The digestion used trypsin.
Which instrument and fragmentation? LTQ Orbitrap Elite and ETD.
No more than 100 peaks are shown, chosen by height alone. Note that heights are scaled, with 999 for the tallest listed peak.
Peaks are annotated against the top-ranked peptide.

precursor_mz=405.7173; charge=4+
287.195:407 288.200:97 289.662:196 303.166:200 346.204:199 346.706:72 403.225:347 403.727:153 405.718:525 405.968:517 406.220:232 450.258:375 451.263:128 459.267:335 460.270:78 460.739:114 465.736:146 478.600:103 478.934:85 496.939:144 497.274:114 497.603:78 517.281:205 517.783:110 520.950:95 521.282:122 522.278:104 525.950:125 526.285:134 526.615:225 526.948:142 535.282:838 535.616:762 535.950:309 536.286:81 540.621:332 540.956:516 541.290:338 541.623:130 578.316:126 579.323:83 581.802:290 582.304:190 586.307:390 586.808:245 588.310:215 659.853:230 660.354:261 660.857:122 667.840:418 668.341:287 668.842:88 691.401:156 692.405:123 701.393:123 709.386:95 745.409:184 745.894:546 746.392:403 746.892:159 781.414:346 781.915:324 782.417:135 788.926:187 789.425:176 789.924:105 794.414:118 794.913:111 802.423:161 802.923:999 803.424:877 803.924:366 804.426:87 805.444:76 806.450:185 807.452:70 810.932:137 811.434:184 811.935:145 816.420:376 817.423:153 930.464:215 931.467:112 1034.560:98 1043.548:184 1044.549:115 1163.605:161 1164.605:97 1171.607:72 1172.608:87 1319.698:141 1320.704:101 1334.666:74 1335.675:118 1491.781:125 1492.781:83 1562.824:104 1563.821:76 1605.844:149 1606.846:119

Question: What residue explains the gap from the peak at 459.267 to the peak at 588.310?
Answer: Delta = 129.043; match: glutamate (E) (residue mass 129.043).

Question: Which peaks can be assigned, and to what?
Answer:
287.195: z2 +RK
450.258: z3 +Y
578.316: z4 +Q
289.662: z4²⁺
691.401: z5 +L
346.204: z5²⁺
403.225: z6²⁺ +N
460.739: z7²⁺ +D
517.281: z8²⁺ +L
581.802: z9²⁺ +E
659.853: z10²⁺ +R
709.386: z11²⁺ +V
496.939: z12³⁺ +A
303.166: c3 +DAV
459.267: c4 +R
588.310: c5 +E
701.393: c6 +L
816.420: c7 +D
930.464: c8 +N
465.736: c8²⁺
1043.548: c9 +L
1171.607: c10 +Q
586.307: c10²⁺
1334.666: c11 +Y
667.840: c11²⁺
745.894: c12²⁺ +R
451.263: z3+H
579.323: z4+H
692.405: z5+H
806.450: z6+H
1034.560: z8+H
1163.605: z9+H
1319.698: z10+H
405.718: prec⁴⁺
540.621: prec³⁺
288.200: z2 iso1
346.706: z5²⁺ iso1
403.727: z6²⁺ iso1
405.968: prec⁴⁺ iso1
406.220: prec⁴⁺ iso2
460.270: c4 iso1
497.274: z12³⁺ iso1
497.603: z12³⁺ iso2
517.783: z8²⁺ iso1
540.956: prec³⁺ iso1
541.290: prec³⁺ iso2
541.623: prec³⁺ iso3
582.304: z9²⁺ iso1
586.808: c10²⁺ iso1
660.354: z10²⁺ iso1
660.857: z10²⁺ iso2
668.341: c11²⁺ iso1
668.842: c11²⁺ iso2
746.392: c12²⁺ iso1
746.892: c12²⁺ iso2
807.452: z6+H iso1
817.423: c7 iso1
931.467: c8 iso1
1044.549: c9 iso1
1164.605: z9+H iso1
1172.608: c10 iso1
1320.704: z10+H iso1
1335.675: c11 iso1

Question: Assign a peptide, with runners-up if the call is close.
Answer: DAVRELDNLQYRK (very strong, 99%)

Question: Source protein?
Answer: Serine/threonine-protein kinase TAO1 (Taok1, Q5F2E8), residues 299 to 311 (not unique: other genes encoding it, 2).

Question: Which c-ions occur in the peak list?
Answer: c3, c4, c5, c6, c7, c8, c9, c10, c11 and c12.

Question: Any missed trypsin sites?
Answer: 2 missed, following R4 and R12.